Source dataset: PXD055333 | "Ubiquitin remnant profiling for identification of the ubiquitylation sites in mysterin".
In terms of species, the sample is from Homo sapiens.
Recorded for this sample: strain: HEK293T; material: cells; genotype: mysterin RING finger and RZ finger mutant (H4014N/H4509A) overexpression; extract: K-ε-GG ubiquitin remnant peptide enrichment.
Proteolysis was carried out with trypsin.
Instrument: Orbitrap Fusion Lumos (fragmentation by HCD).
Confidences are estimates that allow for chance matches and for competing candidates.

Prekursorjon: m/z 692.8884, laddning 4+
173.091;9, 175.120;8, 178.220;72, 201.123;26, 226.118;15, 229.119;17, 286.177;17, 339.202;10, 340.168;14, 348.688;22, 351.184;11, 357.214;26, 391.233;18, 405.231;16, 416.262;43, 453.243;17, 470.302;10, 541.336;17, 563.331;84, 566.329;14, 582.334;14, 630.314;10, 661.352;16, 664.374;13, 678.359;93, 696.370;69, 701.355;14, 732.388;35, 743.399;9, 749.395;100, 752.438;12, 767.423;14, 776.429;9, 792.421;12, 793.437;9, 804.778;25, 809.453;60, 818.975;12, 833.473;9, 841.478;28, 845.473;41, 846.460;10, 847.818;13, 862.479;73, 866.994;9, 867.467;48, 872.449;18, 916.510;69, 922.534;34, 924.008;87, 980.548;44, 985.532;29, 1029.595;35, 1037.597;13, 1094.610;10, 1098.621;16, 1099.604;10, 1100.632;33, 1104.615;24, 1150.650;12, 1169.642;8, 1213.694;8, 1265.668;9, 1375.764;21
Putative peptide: DLKPQNLLIDDKGTIK(+114.04)LADFGLAR
Assignment confidence: 98%
Modified residues: a diglycine remnant of ubiquitin on K16
Elemental formula: C123H206N34O38
Calculated monoisotopic mass: 2767.5232 Da
Mass error: +0.5 ppm
Matched intensity: 61%
Bonds covered: 17 of 23
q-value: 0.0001
Peak annotations:
* 175.120 = y1
* 416.262 = y4
* 563.331 = y5
* 678.359 = y6
* 749.395 = y7
* 862.479 = y8
* 1104.615 = y9
* 1375.764 = y12
* 752.438 = y13(2+)
* 867.467 = y15(2+)
* 924.008 = y16(2+)
* 980.548 = y17(2+)
* 804.778 = y21(3+)
* 229.119 = b2
* 357.214 = b3
* 696.370 = b6
* 348.688 = b6(2+)
* 809.453 = b7
* 405.231 = b7(2+)
* 922.534 = b8
* 1150.650 = b10
* 1265.668 = b11
* 776.429 = b14(2+)
* 339.202 = b3-H2O
* 792.421 = b7-NH3
* 767.423 = b14-H2O(2+)
* 1094.610 = b19-H2O(2+)
* 201.123 = a2
* 226.118 = internal-PQ
* 566.329 = internal-PQNLL